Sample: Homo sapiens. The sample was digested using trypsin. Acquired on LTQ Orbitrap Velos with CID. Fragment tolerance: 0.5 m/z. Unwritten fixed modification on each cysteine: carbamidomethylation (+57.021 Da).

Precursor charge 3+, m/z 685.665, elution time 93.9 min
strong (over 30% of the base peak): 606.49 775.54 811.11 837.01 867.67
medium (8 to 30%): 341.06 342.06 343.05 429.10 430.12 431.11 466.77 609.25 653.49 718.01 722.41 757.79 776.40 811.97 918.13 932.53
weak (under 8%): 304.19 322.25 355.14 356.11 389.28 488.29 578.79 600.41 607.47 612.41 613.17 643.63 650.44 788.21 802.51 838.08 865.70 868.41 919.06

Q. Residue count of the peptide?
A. It has 17 residues.

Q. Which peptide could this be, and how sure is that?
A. GYTLADEEEDPLIYQHR(+6)
Confidence: confident, 99%
Next best: none

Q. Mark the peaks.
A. b3-H2O at 304.19; b3 at 322.25; y3-NH3 at 429.10; b8-H2O++ at 431.11; y7++ at 466.77; b5-H2O at 488.29; y14+++ at 578.79; y4 at 609.25; y15+++ at 612.41; y10++ at 653.49; y11++ at 718.01; y5 at 722.41; y12++ at 775.54; y13++ at 811.11; y14++ at 867.67; y15++ at 918.13; y7 at 932.53

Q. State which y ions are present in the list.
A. y4, y5, y7, y10, y11, y12, y13, y14 and y15.

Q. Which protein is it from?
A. Serine/threonine-protein kinase mTOR (MTOR, P42345), residues 1219 to 1235.

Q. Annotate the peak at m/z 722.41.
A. The peak at m/z 722.41 is assigned to y5, which represents the last 5 residues (IYQHR), charge 1+.